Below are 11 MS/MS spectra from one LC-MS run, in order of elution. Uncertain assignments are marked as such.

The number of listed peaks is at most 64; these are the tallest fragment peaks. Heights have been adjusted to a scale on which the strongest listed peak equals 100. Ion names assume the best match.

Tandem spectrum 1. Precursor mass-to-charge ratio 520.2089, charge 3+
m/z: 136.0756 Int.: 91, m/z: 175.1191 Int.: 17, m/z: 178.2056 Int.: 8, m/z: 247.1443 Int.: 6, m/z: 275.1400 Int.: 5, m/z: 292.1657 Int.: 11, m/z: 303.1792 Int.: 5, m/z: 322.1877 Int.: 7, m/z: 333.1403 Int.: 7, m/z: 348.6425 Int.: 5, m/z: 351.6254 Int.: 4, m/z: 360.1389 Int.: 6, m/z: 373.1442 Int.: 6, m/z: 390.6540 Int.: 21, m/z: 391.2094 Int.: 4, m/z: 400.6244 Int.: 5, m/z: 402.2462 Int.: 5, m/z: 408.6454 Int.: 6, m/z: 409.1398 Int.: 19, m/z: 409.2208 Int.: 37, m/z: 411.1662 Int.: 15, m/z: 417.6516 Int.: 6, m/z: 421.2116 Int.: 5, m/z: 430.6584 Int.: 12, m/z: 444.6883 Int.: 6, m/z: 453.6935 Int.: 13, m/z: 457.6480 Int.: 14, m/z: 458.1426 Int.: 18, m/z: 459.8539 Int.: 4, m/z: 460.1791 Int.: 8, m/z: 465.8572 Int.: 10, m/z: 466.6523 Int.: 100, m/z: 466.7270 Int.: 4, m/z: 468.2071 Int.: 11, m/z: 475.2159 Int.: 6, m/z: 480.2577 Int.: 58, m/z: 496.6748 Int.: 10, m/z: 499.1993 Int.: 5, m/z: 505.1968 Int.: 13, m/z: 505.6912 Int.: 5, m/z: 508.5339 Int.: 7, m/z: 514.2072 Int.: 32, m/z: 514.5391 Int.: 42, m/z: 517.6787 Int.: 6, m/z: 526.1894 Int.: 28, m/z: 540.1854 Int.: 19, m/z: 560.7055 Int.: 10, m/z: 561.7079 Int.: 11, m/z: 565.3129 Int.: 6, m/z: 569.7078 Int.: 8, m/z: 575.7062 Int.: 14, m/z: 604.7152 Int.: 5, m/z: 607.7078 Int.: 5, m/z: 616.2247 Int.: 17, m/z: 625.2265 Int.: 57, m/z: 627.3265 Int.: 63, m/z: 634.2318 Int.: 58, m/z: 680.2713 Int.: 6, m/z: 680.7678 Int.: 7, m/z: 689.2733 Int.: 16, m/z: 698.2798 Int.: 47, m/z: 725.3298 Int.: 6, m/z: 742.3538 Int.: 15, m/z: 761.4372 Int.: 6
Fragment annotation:
b7²⁺	466.6523
immonium Y	136.0756
y5	627.3265
y10²⁺	634.2318
y4	480.2577
y10-H2O²⁺	625.2265
y11²⁺	698.2798
p-NH3³⁺	514.5391
y3	409.2208
p-H2O³⁺	514.2072
b8²⁺	540.1854
b6²⁺	409.1398
b7-NH3²⁺	458.1426
y1	175.1191
y11-H2O²⁺	689.2733
y6	742.3538
b9²⁺	575.7062
b7-H2O²⁺	457.6480
b2	292.1657
y9-H2O²⁺	560.7055
y11³⁺	465.8572
y8-NH3²⁺	496.6748
y9²⁺	569.7078
y2	322.1877
y6-NH3	725.3298
b3	421.2116
b2-NH3	275.1400
b6-NH3²⁺	400.6244
y3-H2O	391.2094
Interpretation: YKEENDDFASFR plus a calcium ion in place of two protons (+37.947 Da), site not determined 90%

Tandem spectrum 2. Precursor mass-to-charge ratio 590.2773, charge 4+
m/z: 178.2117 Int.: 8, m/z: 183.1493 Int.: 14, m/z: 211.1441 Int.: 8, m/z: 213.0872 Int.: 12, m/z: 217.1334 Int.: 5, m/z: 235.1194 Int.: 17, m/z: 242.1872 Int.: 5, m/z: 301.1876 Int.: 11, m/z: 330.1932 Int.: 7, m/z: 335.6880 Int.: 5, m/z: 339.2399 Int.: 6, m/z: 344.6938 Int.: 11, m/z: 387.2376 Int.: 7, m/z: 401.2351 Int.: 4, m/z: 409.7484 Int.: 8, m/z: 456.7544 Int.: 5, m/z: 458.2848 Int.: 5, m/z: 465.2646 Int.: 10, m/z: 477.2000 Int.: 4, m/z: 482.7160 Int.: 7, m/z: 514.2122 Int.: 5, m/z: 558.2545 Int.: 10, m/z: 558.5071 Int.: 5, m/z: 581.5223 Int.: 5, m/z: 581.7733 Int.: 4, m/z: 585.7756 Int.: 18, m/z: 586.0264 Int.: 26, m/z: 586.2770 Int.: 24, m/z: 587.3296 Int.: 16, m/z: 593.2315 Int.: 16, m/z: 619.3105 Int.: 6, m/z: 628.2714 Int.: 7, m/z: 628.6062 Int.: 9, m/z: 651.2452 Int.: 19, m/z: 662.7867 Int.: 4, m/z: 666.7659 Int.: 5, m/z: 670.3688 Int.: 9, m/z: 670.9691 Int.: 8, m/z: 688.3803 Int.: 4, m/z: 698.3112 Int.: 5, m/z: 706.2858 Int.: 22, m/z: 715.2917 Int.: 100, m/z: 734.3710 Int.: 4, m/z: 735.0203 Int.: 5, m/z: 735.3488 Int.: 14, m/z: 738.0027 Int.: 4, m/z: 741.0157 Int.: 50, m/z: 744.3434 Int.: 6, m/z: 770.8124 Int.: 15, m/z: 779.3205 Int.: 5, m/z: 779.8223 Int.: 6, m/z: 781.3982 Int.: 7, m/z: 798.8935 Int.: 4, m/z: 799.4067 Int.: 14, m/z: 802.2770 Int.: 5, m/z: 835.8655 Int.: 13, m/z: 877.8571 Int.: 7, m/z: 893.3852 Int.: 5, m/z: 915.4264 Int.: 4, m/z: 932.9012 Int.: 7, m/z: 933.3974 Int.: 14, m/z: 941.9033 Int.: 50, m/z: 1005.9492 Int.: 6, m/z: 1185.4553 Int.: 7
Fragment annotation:
y13²⁺	715.2917
y17²⁺	941.9033
y20³⁺	741.0157
p-NH3⁴⁺	586.0264
p-NH3⁴⁺ M+1	586.2770
y13-H2O²⁺	706.2858
p-H2O⁴⁺	585.7756
b2	235.1194
b10²⁺	587.3296
y11²⁺	593.2315
y14-NH3²⁺	770.8124
int PL-CO	183.1493
y17-NH3²⁺	933.3974
y15²⁺	835.8655
int PD	213.0872
y3	301.1876
b6²⁺	344.6938
b8²⁺	465.2646
b6-H2O	670.3688
int PL	211.1441
y18³⁺	670.9691
b3-H2O	330.1932
y17-H2O²⁺	932.9012
y11	1185.4553
int PLK	339.2399
y14²⁺ M+1	779.8223
y18²⁺	1005.9492
y14²⁺	779.3205
b8-NH3²⁺	456.7544
b6-H2O²⁺	335.6880
y12²⁺	666.7659
int LK	242.1872
y7	802.2770
b4-H2O	458.2848
y16²⁺	893.3852
b7²⁺	401.2351
b20³⁺	738.0027
b6	688.3803
Interpretation: HPLKPDIQPFPQSASESC(+57.02)PGK + a calcium ion in place of two protons (+37.947 Da) (site open) 90%

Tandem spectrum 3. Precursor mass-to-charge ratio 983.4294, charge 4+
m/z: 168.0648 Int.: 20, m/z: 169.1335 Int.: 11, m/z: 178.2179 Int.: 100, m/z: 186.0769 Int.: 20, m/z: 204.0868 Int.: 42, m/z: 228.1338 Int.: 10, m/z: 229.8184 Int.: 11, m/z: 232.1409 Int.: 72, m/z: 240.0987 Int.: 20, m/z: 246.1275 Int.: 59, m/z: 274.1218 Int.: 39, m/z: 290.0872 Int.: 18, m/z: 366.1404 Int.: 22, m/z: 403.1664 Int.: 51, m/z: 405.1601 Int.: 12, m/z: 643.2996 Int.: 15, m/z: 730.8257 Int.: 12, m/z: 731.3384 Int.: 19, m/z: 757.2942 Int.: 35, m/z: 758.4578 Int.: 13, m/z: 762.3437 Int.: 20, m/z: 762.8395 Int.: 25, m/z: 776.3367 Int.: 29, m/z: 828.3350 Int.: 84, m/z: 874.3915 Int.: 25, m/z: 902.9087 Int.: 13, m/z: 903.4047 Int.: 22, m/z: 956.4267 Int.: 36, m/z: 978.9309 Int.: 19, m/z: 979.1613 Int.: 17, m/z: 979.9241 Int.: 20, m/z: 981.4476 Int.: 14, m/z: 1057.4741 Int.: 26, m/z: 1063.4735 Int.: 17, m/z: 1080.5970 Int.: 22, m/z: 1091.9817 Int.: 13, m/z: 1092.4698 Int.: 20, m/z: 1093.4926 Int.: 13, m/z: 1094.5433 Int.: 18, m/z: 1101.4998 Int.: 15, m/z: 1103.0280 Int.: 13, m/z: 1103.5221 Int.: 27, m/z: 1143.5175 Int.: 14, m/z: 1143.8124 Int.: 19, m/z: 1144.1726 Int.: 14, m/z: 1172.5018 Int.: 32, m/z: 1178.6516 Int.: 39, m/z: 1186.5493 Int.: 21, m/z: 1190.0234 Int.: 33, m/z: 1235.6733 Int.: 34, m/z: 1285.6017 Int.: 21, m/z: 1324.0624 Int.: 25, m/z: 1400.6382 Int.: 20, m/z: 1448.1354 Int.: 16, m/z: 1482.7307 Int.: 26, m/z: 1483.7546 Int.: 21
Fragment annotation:
y7	828.3350
y2	232.1409
a2	246.1275
b3	403.1664
b2	274.1218
y8	956.4267
y6	757.2942
y21²⁺	1190.0234
y10	1172.5018
b12²⁺	776.3367
y9	1057.4741
b14²⁺	874.3915
b15²⁺ M+1	903.4047
p-NH3⁴⁺	978.9309
b9	1094.5433
b18²⁺	1063.4735
y11²⁺	643.2996
b15²⁺	902.9087
int PFC(+57.02)	405.1601
Interpretation: C(+57.02)LEVEGHRLC(+57.02)HC(+57.02)PVGYTGPFC(+57.02)DLDTKASC(+57.02)YDGR selected as M+1 99%
Bonds covered: 14 of 32

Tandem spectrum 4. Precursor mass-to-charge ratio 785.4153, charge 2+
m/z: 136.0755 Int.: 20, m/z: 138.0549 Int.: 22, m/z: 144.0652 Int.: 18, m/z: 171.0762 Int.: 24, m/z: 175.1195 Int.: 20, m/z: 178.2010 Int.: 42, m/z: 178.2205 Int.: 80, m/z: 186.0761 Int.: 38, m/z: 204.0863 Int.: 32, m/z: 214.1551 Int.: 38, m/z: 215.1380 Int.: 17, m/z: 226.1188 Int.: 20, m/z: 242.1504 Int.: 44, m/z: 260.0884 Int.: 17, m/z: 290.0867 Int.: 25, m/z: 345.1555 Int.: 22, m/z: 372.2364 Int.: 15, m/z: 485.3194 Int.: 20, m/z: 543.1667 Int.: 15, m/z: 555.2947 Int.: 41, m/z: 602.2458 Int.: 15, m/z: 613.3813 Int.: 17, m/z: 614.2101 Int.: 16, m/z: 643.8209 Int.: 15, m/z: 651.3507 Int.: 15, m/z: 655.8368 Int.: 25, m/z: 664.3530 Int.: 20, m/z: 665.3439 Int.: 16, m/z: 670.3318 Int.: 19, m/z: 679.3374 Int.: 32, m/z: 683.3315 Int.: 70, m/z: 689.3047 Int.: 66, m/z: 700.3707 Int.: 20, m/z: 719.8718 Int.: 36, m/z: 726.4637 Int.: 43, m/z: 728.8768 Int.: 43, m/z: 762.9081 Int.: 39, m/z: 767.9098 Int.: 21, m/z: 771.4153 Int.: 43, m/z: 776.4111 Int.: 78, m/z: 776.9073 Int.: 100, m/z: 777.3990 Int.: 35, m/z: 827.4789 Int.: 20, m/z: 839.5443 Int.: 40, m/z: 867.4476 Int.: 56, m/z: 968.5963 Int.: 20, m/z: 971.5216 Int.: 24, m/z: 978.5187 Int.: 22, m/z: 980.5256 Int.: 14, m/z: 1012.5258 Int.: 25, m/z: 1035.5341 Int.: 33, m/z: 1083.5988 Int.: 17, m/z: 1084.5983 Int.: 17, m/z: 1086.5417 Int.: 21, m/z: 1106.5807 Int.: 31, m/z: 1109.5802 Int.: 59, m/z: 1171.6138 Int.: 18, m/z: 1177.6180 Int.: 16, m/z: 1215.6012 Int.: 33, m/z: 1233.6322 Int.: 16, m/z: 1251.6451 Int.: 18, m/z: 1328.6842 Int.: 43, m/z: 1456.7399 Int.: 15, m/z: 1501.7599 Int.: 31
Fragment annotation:
p-NH3²⁺	776.9073
p-H2O²⁺	776.4111
b2	242.1504
y13	1328.6842
y14²⁺	728.8768
a2	214.1551
y14-H2O²⁺	719.8718
y12	1215.6012
y13-H2O²⁺	655.8368
y10	971.5216
y11	1086.5417
y4	485.3194
y8	827.4789
int DGS	260.0884
y14	1456.7399
y3	372.2364
Interpretation: IQIEDGSGDAVLS(-18.01)RK 70%; none of these 30%

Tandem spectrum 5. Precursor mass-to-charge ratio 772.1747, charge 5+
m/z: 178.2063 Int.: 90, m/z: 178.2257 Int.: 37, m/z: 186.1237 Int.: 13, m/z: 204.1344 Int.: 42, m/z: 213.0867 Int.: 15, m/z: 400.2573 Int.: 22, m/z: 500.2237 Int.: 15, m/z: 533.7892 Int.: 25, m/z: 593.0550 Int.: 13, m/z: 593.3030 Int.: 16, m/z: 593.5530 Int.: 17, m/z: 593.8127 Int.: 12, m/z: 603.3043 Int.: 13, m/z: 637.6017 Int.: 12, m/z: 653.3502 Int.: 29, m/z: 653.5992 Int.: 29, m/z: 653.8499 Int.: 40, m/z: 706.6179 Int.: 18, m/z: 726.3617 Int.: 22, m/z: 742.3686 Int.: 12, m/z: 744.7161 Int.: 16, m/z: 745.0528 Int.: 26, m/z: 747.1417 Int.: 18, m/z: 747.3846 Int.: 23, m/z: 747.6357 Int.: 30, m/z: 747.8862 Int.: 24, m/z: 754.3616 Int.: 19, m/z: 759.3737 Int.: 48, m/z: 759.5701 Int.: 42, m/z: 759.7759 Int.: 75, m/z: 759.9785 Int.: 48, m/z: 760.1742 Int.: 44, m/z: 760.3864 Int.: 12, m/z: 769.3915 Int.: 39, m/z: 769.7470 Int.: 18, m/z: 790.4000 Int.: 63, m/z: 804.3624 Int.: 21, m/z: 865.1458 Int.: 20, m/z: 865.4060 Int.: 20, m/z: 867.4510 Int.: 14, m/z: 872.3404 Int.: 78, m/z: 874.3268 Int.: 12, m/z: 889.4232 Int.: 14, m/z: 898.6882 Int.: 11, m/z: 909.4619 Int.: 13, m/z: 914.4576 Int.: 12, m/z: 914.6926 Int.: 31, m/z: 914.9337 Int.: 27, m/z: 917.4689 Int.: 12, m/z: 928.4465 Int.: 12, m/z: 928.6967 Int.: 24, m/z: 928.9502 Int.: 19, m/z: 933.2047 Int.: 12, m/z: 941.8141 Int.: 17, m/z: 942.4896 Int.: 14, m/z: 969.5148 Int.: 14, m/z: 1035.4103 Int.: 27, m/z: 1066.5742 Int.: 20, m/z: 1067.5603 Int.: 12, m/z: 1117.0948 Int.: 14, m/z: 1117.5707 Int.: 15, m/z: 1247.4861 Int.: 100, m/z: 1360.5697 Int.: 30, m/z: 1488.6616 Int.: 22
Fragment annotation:
b10	1247.4861
b7	872.3404
p-CH4SO⁵⁺ M+2	759.7759
y20³⁺	790.4000
p-CH4SO⁵⁺	759.3737
p-CH4SO⁵⁺ M+3	759.9785
p-CH4SO⁵⁺ M+1	759.5701
y2	204.1344
b11	1360.5697
b8	1035.4103
y19³⁺ M+1	745.0528
b12	1488.6616
y4	400.2573
b13-H2O²⁺	804.3624
y19³⁺	744.7161
b4	500.2237
y2-H2O	186.1237
Interpretation: C(+39.99)SLRPC(+57.02)DYPDIKHGGLYYESM(+15.99)RRPYFPVPVGK 30%; none of these 70%

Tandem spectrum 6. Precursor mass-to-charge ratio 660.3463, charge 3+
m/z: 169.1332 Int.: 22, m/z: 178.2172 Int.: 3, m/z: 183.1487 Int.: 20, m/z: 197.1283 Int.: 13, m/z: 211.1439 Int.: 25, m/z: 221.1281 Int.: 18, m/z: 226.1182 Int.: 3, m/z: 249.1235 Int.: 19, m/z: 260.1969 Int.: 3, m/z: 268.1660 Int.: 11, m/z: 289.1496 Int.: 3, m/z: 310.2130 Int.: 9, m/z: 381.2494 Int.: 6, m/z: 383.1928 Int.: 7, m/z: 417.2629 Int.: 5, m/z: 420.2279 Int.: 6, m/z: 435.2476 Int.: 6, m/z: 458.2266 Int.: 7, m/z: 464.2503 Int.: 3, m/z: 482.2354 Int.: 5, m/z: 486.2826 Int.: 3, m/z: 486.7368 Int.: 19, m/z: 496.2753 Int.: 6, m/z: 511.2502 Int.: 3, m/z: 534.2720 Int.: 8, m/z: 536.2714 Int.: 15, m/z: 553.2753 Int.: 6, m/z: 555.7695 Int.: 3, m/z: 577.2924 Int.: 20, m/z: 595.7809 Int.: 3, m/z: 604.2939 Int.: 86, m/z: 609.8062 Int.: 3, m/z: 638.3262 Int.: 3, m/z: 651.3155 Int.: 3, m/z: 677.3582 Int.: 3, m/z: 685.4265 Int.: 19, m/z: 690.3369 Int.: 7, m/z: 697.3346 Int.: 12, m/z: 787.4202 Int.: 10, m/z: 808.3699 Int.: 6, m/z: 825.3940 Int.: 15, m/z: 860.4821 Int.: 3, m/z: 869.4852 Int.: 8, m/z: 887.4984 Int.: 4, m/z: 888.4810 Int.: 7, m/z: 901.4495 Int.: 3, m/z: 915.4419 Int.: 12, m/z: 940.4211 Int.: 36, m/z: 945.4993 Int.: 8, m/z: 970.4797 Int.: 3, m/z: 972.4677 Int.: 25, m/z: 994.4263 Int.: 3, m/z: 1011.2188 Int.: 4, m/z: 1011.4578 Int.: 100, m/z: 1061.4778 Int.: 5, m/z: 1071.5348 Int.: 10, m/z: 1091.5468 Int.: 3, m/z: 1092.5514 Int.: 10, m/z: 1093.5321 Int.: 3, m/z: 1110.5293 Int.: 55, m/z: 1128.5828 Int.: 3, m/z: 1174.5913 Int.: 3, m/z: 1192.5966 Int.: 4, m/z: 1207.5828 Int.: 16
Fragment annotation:
b4	577.2924
y6	685.4265
b9	1092.5514
b6	787.4202
y7-H2O	869.4852
b8	945.4993
b7	888.4810
y7-H2O²⁺	435.2476
b3	417.2629
y10	1192.5966
y7	887.4984
y9	1091.5468
a7	860.4821
y10-H2O	1174.5913
b4²⁺	289.1496
b8-H2O²⁺	464.2503
y2	260.1969
Interpretation: RFIC(+57.02)PLTGM(+15.99)W(+15.99)PINTLK 40%; none of these 60%

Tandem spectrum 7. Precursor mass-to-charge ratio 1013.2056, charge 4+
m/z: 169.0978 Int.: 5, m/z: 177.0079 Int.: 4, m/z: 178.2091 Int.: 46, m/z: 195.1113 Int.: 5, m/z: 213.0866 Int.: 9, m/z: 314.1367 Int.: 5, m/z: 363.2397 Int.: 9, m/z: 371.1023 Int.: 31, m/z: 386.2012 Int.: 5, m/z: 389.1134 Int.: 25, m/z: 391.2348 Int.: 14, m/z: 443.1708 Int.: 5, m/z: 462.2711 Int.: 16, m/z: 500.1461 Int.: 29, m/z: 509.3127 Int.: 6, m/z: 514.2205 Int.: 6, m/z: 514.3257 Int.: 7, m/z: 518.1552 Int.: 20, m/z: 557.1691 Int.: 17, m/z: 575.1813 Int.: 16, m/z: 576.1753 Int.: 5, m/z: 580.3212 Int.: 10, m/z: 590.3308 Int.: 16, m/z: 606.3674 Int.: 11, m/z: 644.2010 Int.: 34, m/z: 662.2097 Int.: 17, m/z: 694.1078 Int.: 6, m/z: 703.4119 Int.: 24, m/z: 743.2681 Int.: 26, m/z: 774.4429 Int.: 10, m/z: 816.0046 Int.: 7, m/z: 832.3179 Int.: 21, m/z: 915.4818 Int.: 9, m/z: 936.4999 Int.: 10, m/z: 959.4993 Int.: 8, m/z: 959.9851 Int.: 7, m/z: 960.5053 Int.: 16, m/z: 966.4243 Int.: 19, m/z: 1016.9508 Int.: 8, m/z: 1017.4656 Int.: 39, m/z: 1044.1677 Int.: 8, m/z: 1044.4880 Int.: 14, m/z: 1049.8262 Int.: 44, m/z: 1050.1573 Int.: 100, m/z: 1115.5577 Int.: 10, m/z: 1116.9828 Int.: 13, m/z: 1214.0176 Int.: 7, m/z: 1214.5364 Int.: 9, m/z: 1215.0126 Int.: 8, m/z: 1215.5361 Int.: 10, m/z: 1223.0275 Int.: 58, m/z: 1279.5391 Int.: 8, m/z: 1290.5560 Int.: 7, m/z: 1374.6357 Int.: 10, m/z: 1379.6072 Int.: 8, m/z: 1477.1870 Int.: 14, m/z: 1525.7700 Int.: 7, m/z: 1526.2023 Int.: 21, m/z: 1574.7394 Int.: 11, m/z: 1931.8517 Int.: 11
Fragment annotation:
y29³⁺ M+1	1050.1573
y22²⁺	1223.0275
y29³⁺	1049.8262
y28³⁺	1017.4656
b7-H2O	644.2010
b4-H2O	371.1023
b5-H2O	500.1461
b8-H2O	743.2681
b4	389.1134
b9	832.3179
b5	518.1552
y17²⁺	966.4243
b6-H2O	557.1691
b7	662.2097
b6	575.1813
int PPPVAQ	590.3308
int PPPVA	462.2711
y27²⁺	1477.1870
int PPPV	391.2348
y20²⁺	1116.9828
y17	1931.8517
y9	936.4999
y12	1374.6357
y5	580.3212
int PD	213.0866
y18²⁺	1016.9508
y22-H2O²⁺	1214.0176
int PVAQL	509.3127
int PP	195.1113
int AP	169.0978
int PSE	314.1367
Interpretation: C(+39.99)SGTEGSVAAPPPVAQLPDAETPSEEDC(+57.02)MFGNGKGYRGK 35%; none of these 65%

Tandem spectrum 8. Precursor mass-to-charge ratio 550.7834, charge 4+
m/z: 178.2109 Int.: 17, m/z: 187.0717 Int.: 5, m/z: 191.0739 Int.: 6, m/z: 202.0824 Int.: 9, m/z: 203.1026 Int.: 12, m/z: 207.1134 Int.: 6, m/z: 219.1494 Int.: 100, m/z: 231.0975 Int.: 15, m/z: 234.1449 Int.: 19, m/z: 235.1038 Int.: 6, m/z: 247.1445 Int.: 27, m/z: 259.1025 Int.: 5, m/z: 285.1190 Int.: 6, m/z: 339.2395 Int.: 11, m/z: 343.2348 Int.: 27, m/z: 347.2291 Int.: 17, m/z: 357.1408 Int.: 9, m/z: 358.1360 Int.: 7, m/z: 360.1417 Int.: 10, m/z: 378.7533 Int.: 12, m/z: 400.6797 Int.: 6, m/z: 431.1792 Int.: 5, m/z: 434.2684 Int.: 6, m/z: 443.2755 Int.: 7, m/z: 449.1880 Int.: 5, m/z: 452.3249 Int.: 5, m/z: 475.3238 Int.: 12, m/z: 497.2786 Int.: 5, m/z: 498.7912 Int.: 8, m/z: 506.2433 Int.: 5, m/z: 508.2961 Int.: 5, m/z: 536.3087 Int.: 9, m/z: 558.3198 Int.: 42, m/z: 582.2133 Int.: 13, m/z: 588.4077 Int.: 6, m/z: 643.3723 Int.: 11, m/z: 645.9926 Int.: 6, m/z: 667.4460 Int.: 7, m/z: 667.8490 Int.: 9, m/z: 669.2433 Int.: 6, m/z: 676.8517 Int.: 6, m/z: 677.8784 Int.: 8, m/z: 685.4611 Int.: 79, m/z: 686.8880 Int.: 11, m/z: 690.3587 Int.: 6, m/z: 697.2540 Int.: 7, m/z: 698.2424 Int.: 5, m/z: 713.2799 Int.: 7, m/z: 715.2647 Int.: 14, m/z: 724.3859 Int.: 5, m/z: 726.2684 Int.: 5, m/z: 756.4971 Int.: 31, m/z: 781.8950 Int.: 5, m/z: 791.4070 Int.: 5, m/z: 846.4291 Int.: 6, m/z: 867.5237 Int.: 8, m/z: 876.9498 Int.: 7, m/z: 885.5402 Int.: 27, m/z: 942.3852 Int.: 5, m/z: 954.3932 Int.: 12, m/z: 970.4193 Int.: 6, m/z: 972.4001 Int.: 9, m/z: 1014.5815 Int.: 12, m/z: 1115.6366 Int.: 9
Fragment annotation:
a2	219.1494
y6	685.4611
y10²⁺	558.3198
y7	756.4971
b2	247.1445
y6²⁺	343.2348
y8	885.5402
y2	234.1449
y3	347.2291
int TE	231.0975
b7	715.2647
y7²⁺	378.7533
b10-H2O	954.3932
y4	475.3238
int TE-CO	203.1026
y9	1014.5815
y12²⁺	643.3723
y13²⁺	686.8880
int PLK	339.2395
int TEE	360.1417
y10	1115.6366
b10	972.4001
int SN	202.0824
y9-H2O²⁺	498.7912
y13-H2O²⁺	677.8784
y8-H2O	867.5237
y8²⁺	443.2755
y6-H2O	667.4460
b7-H2O	697.2540
y17²⁺	876.9498
y5	588.4077
y8-H2O²⁺	434.2684
int PLKL	452.3249
int TEEA	431.1792
b7-NH3	698.2424
int SNG	259.1025
Interpretation: VFSNGADLSGITEEAPLKLSK and an aluminium ion in place of three protons (+23.958 Da), position not fixed by the fragments 90%

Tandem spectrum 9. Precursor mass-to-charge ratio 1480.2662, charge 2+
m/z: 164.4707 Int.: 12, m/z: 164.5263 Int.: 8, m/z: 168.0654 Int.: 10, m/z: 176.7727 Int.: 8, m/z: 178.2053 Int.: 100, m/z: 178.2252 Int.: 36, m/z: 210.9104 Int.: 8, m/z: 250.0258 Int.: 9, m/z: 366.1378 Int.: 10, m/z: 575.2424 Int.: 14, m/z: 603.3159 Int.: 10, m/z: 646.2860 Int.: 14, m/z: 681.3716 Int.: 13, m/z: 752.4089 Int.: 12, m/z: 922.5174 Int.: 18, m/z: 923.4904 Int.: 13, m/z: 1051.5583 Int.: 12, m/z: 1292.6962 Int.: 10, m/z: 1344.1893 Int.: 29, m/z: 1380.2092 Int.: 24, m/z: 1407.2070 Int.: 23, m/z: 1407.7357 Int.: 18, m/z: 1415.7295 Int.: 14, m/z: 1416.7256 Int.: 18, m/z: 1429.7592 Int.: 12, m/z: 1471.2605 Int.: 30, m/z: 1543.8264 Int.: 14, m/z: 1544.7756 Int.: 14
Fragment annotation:
p-NH3²⁺	1471.2605
y23²⁺	1344.1893
y8	922.5174
b13 M+1	1416.7256
int PYAQDA	646.2860
int PYAQD	575.2424
y13	1543.8264
b13	1415.7295
y5	681.3716
y9	1051.5583
y12	1429.7592
y6	752.4089
y11	1292.6962
b6	603.3159
Interpretation: SLAPYAQDAQEKLNHQLEGLAFQMKK selected as M+1 90%
Bonds covered: 9 of 25

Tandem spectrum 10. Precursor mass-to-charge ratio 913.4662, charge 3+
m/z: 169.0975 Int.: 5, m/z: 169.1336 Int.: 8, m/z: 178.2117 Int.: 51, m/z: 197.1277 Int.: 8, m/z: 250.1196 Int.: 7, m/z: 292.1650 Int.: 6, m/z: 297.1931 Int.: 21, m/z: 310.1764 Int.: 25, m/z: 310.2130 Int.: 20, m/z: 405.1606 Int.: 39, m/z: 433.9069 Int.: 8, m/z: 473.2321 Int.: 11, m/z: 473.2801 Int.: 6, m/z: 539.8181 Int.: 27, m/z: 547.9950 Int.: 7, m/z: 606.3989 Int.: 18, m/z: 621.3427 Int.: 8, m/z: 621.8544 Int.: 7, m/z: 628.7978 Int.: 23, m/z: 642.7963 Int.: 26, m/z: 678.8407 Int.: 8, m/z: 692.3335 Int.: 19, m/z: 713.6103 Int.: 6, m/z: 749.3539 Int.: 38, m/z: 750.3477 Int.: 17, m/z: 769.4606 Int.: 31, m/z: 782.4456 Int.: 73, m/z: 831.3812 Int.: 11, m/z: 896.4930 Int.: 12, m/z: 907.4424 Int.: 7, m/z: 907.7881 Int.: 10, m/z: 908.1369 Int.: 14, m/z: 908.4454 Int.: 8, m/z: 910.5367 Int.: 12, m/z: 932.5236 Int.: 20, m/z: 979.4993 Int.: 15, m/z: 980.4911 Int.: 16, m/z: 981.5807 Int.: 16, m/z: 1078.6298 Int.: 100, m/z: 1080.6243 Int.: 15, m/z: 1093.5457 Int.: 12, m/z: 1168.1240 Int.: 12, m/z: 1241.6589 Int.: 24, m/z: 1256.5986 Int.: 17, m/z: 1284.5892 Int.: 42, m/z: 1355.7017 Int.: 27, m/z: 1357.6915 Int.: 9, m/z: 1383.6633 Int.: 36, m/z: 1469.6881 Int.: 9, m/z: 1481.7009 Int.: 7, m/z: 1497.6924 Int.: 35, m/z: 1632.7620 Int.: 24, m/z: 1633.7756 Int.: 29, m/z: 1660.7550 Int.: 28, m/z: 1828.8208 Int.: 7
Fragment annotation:
y9	1078.6298
y6	782.4456
b11	1284.5892
b3	405.1606
b13²⁺	749.3539
b12	1383.6633
b13	1497.6924
a14 M+1	1633.7756
b14	1660.7550
y9²⁺	539.8181
b11²⁺	642.7963
y2	310.1764
a14	1632.7620
int PAK	297.1931
int PVL	310.2130
b12²⁺	692.3335
int PAKPVL	606.3989
y8	981.5807
y7	910.5367
y3	473.2321
p-NH3³⁺	907.7881
y10²⁺	621.3427
int PV-CO	169.1336
int PV	197.1277
b16	1828.8208
int PVLY	473.2801
y2-H2O	292.1650
int PA	169.0975
Interpretation: C(+57.02)PFPLRPDN(-17.03)GFVNYPAKPVLYYK 35%; none of these 65%

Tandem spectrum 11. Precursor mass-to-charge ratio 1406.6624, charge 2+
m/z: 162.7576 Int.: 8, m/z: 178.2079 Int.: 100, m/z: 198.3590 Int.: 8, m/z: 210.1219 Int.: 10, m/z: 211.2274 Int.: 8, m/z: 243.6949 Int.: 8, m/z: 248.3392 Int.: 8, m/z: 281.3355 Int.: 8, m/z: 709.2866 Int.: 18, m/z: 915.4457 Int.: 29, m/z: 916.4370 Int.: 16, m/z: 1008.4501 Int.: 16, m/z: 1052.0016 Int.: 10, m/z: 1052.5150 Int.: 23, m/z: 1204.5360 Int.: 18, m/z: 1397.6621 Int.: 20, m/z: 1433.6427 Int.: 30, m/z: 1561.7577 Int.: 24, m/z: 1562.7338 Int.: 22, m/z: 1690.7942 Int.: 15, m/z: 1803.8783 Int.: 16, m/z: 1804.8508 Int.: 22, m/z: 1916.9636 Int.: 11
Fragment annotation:
y14	1433.6427
y9	915.4457
y15	1561.7577
p-NH3²⁺	1397.6621
y12	1204.5360
b6	709.2866
b8	1008.4501
y17	1803.8783
y16	1690.7942
y18	1916.9636
y19²⁺	1052.0016
Interpretation: VAEYMDWILEKTQSSDGNARMQAPA selected as M+1 90%
Bonds covered: 8 of 24

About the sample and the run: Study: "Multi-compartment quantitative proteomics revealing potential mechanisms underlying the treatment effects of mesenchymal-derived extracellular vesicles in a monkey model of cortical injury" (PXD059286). Sample species: Macaca mulatta. Digestion of the proteins employed trypsin. The spectra come from Orbitrap Fusion Lumos, and fragmentation was by HCD.